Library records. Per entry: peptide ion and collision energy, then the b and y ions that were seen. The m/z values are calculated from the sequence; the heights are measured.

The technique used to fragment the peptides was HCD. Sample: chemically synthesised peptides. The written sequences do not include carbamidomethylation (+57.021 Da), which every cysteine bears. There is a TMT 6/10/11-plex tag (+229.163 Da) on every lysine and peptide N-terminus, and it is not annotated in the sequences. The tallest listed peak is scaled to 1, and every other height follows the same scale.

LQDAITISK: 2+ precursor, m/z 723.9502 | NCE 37
<pre>
343.254 [0.46] b1
376.276 [0.28] y1
463.308 [0.53] y2
471.313 [0.24] b2
576.392 [0.23] y3
586.340 [1.00] b3
657.377 [0.54] b4
677.440 [0.46] y4
770.461 [0.36] b5
790.524 [0.16] y5
861.561 [0.31] y6
871.509 [0.27] b6
976.588 [0.12] y7
984.593 [0.10] b7
1071.625 [0.05] b8
1104.646 [0.13] y8
</pre>

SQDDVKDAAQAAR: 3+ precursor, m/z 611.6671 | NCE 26
<pre>
175.119 [0.18] y1
317.202 [0.04] b1
445.261 [0.04] b2
530.309 [0.06] y8^2
560.288 [0.27] b3
566.324 [0.07] b6^2
579.843 [1.00] y9^2
587.326 [0.42] y6
623.838 [0.69] b7^2
637.357 [0.49] y10^2
659.356 [0.09] b8^2
675.315 [0.52] b4
694.875 [0.11] b9^2
758.904 [0.16] b10^2
794.423 [0.12] b11^2
829.941 [0.28] b12^2
</pre>

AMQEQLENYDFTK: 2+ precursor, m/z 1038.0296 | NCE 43
<pre>
301.207 [1.00] b1
376.276 [0.50] y1
432.248 [0.68] b2
477.323 [0.28] y2
560.306 [0.51] b3
624.392 [0.38] y3
689.349 [0.49] b4
739.419 [0.12] y4
817.408 [0.43] b5
902.482 [0.10] y5
930.492 [0.11] b6
1016.525 [0.06] y6
1059.534 [0.08] b7
1145.568 [0.03] y7
1173.577 [0.04] b8
1451.667 [0.02] b10
</pre>

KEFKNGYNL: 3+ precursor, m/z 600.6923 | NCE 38
<pre>
132.102 [0.18] y1
246.145 [0.36] y2
294.218 [0.36] b1^2
358.739 [1.00] b2^2
432.273 [0.27] b3^2
587.428 [0.23] b1
610.902 [0.32] b4^2
667.924 [0.32] b5^2
696.434 [0.55] b6^2
716.471 [0.09] b2
777.966 [0.45] b7^2
834.987 [0.36] b8^2
937.530 [0.18] y6
1084.599 [0.18] y7
1213.641 [0.14] y8
</pre>

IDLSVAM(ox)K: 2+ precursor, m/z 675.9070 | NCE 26
<pre>
343.254 [0.46] b1
376.276 [0.17] y1
458.281 [1.00] b2
523.311 [0.14] y2
571.365 [0.27] b3
594.348 [0.28] y3
658.397 [0.24] b4
693.417 [0.12] y4
757.466 [0.29] b5
780.449 [0.27] y5
828.503 [0.25] b6
893.533 [0.56] y6
975.538 [0.10] b7
1008.560 [0.41] y7
</pre>

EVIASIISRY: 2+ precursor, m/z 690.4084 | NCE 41
<pre>
182.081 [0.03] y1
338.182 [0.07] y2
359.213 [0.58] b1
425.214 [0.08] y3
458.281 [0.48] b2
538.298 [0.06] y4
571.365 [0.38] b3
599.871 [0.15] b9^2
642.402 [0.45] b4
651.382 [0.07] y5
729.434 [1.00] b5
738.414 [0.11] y6
809.452 [0.22] y7
842.518 [0.31] b6
922.536 [0.25] y8
955.603 [0.12] b7
1021.604 [0.36] y9
1042.635 [0.11] b8
</pre>

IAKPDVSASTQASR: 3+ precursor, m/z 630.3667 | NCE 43
<pre>
175.119 [0.45] y1
262.151 [0.05] y2
333.188 [0.08] y3
343.254 [0.39] b1
386.278 [0.25] b3^2
414.291 [0.38] b2
461.247 [0.07] y4
492.318 [1.00] b5^2
541.852 [0.12] b6^2
562.294 [0.06] y5
585.368 [0.13] b7^2
620.887 [0.14] b8^2
649.326 [0.09] y6
664.403 [0.16] b9^2
714.927 [0.05] b10^2
720.363 [0.08] y7
738.404 [0.06] y12^2
773.923 [0.17] y13^2
807.396 [0.19] y8
906.464 [0.66] y9
1021.491 [0.06] y10
1118.544 [0.50] y11
</pre>

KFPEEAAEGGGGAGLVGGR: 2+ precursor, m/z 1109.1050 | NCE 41
<pre>
175.119 [0.32] y1
232.140 [0.04] y2
289.162 [0.14] y3
388.230 [0.13] y4
501.314 [0.08] y5
558.336 [0.12] y6
587.428 [1.00] b1
629.373 [0.07] y7
686.394 [0.09] y8
709.390 [0.08] b9^2
734.497 [0.24] b2
737.901 [0.10] b10^2
743.416 [0.10] y9
766.411 [0.14] b11^2
794.922 [0.18] b12^2
800.437 [0.09] y10
830.441 [0.05] b13^2
857.459 [0.59] y11
858.951 [0.05] b14^2
960.592 [0.09] b4
986.501 [0.08] y12
1057.538 [0.13] y13
1089.635 [0.14] b5
1128.576 [0.28] y14
1160.672 [0.08] b6
1231.709 [0.06] b7
1257.618 [0.16] y15
1483.714 [0.29] y17
1630.782 [0.07] y18
</pre>

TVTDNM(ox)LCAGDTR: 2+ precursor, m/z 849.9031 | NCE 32
<pre>
175.119 [0.07] y1
276.167 [1.00] y2
331.218 [0.13] b1
430.286 [0.11] b2
519.252 [0.04] y5
531.334 [0.05] b3
646.361 [0.29] b4
679.283 [0.04] y6
760.404 [0.07] b5
792.367 [0.04] y7
907.439 [0.04] b6
1020.523 [0.04] b7
1053.445 [0.07] y9
1180.554 [0.02] b8
1269.520 [0.04] y11
1368.588 [0.02] y12
1423.640 [0.15] b11
</pre>

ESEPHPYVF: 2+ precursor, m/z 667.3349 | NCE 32
<pre>
166.086 [0.05] y1
265.155 [0.08] y2
359.213 [0.08] b1
405.203 [0.62] b5^2
428.218 [0.02] y3
446.245 [0.07] b2
453.730 [0.17] b6^2
525.271 [0.19] y4
535.261 [0.41] b7^2
575.287 [0.74] b3
584.795 [0.24] b8^2
672.340 [0.36] b4
759.382 [0.04] y6
809.399 [1.00] b5
</pre>

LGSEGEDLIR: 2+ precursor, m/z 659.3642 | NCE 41
<pre>
175.119 [0.98] y1
288.203 [0.11] y2
343.254 [0.24] b1
400.276 [0.13] b2
401.287 [0.93] y3
487.308 [0.14] b3
516.314 [0.20] y4
616.350 [0.24] b4
673.372 [0.18] b5
702.378 [0.23] y6
802.414 [0.15] b6
831.421 [0.04] y7
917.441 [1.00] b7
918.453 [0.29] y8
975.474 [0.22] y9
1030.525 [0.13] b8
</pre>

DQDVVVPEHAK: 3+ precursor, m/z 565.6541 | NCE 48
<pre>
292.690 [0.12] y3^2
345.197 [0.08] b1
376.276 [0.20] y1
447.313 [0.35] y2
473.256 [0.08] b2
584.372 [0.09] y3
588.283 [1.00] b3
687.351 [0.33] b4
713.414 [0.02] y4
786.419 [0.12] b5
810.467 [0.04] y5
885.488 [0.01] b6
</pre>

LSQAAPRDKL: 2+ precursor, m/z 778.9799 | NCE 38
<pre>
343.254 [0.76] b1
429.274 [0.08] y5^2
430.286 [0.35] b2
464.793 [0.05] y6^2
477.290 [0.07] b7^2
489.360 [1.00] y2
534.804 [0.38] b8^2
558.345 [0.42] b3
564.340 [0.06] y8^2
604.387 [0.15] y3
607.856 [0.14] y9^2
629.382 [0.54] b4
700.419 [0.91] b5
713.433 [0.30] b9^2
857.541 [0.39] y5
928.578 [0.22] y6
953.573 [0.10] b7
999.615 [0.25] y7
1068.600 [0.46] b8
1127.673 [0.13] y8
1214.705 [0.74] y9
</pre>